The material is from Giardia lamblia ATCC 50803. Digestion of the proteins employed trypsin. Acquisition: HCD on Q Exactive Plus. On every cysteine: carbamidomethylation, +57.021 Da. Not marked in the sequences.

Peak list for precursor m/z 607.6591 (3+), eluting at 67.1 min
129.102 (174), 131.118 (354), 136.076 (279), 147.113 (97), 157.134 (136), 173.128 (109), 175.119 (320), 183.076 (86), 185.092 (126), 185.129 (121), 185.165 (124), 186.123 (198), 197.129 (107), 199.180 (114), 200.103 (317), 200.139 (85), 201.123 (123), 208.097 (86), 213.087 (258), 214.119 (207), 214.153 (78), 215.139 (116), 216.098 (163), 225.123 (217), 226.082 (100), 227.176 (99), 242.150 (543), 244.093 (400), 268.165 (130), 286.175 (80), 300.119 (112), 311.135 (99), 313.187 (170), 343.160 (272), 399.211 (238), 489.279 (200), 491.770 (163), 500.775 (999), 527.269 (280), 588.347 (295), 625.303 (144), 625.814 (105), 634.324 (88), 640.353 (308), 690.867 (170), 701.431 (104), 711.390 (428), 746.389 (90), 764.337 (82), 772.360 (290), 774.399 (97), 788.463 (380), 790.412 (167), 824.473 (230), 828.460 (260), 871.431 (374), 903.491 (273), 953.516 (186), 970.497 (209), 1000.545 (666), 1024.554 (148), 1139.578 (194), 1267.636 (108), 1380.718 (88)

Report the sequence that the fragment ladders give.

Since the precursor at m/z 607.6591 has charge 3+, its neutral mass is 1819.955 Da.

y series read C-terminus first; origin at water plus a proton (19.018):
y1 175.119: +156.101 = R
y3 399.211: +224.092 = perhaps H + S (order unknown)
y4 527.269: +128.058 = Q
y5 640.353: +113.084 = L/I
y6 711.390: +71.037 = A
y7 824.473: +113.083 = L/I
y8 953.516: +129.043 = E
y9 1024.554: +71.038 = A
y10 1139.578: +115.024 = D
y11 1267.636: +128.058 = Q
y12 1380.718: +113.082 = L/I
Remaining mass between the last y ion and MH+: 440.24 = an unresolved gap

b series, N-terminal residue first, counted from a proton (1.007):
b2 242.150: +241.143 = perhaps L/I + Q (order unknown)
b3 313.187: +71.037 = A

Across the two ladders, b 313.187 to the complement of y 1380.718: 128.07 = Q

The steps fix <241.143>AQLQDAELALQ<224.092>R, where a mass stands for residues that they leave open. L stands for leucine or isoleucine, which have the same mass.

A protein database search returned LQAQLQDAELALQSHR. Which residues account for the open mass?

The gap of 241.143 is LQ, calculated 241.143.
The gap of 224.092 is SH, calculated 224.091.
Its calculated mass is 1819.954 Da, and the precursor gives 1819.955.

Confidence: secure, 99%
Peak identities: b2 at 242.150, y6 at 711.390, y1 at 175.119, y5 at 640.353, y4 at 527.269, y3 at 399.211, y7 at 824.473, b2-NH3 at 225.123, y10 at 1139.578, y8 at 953.516, b3 at 313.187, y12 2+ at 690.867, y14 2+ at 790.412, y9 at 1024.554, y11 at 1267.636, y11-NH3 2+ at 625.814, y11 2+ at 634.324, y12 at 1380.718, a2 at 214.153